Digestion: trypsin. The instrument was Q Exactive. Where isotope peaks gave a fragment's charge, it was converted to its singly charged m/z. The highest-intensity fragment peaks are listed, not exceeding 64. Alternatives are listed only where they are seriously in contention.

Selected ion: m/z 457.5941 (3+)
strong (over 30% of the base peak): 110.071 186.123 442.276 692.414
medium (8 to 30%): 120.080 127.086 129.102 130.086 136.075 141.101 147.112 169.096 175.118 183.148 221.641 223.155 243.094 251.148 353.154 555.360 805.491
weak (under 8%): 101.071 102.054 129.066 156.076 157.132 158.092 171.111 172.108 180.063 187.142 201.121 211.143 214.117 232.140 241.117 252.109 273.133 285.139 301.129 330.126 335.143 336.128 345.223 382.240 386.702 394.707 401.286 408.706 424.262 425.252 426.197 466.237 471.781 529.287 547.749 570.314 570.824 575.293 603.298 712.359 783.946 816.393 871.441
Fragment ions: [(175.118, "y1 +R"), (232.140, "y2 +G"), (345.223, "y3 +L"), (442.276, "y4 +P"), (221.641, "y4(2+)"), (555.360, "y5 +I"), (692.414, "y6 +H"), (805.491, "y7 +L"), (471.781, "y8(2+) +H"), (214.117, "b2 +NV"), (816.393, "b7"), (408.706, "b7(2+)"), (570.314, "b10(2+) +IPL"), (158.092, "y1-17"), (424.262, "y4-18"), (425.252, "y4-17"), (186.123, "a2"), (171.111, "internal LG"), (183.148, "internal IP-28"), (201.121, "internal VT"), (211.143, "internal IP"), (223.155, "internal HL-28"), (251.148, "internal HL"), (252.109, "internal NH"), (335.143, "internal TNH-18"), (353.154, "internal TNH"), (466.237, "internal TNHL"), (110.071, "immonium H")]
Peptide matches:
1. NVTNHLHIPLGR: 99%
Molecular formula: C60H99N21O16; Monoisotopic mass: 1369.7579 Da; Error: +1.9 ppm; Intensity explained: 69%; Observed mass: 1369.760 Da; Stretches of unproven order: N1-V2, T3-N4